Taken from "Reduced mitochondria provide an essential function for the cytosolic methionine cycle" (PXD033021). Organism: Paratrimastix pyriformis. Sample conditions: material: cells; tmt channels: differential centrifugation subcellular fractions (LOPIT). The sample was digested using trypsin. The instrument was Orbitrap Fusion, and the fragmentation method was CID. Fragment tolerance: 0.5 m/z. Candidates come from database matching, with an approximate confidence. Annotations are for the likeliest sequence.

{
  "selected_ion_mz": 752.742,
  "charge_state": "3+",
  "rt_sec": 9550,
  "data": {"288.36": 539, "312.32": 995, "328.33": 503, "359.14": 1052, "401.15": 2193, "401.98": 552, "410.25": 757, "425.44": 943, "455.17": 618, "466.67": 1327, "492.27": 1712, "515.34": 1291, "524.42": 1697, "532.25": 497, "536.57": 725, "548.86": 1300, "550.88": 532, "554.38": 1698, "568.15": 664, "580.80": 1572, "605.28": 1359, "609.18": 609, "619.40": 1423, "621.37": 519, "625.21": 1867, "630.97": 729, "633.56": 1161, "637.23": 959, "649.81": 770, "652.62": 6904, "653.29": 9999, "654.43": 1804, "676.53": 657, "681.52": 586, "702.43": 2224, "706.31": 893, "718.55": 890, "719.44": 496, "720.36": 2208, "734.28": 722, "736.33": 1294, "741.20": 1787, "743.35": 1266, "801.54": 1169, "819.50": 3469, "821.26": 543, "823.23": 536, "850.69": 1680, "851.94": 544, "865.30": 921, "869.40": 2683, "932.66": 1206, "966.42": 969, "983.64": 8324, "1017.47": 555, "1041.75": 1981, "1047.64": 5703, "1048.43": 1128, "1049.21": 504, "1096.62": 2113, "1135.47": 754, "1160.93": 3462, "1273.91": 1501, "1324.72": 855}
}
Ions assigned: 983.64 -> y8+, 1047.64 -> b7+, 819.50 -> b5+ or y14++, 1160.93 -> b8+, 869.40 -> y7+, 702.43 -> b4-H2O+, 720.36 -> b4+, 1096.62 -> y9+, 1041.75 -> b16++, 625.21 -> y5+, 492.27 -> y8++, 554.38 -> y4+, 580.80 -> b8++, 1273.91 -> b9+, 619.40 -> b3+, 605.28 -> y10++, 548.86 -> y9++, 736.33 -> y6-H2O+, 932.66 -> b6+, 801.54 -> b5-H2O+, 633.56 -> y16+++, 359.14 -> b1+, 312.32 -> y2+, 637.23 -> b9++, 425.44 -> y3+, 1324.72 -> y11+, 851.94 -> b13++
Candidates: {"[+229.1629]-EFLTVLDLINDEAELHR": "99%"}
Elemental formula: C98[13C]4H163N24[15N]O32; Matched intensity: 53%; Bonds covered: 13 of 16; Measured neutral mass: 2255.204 Da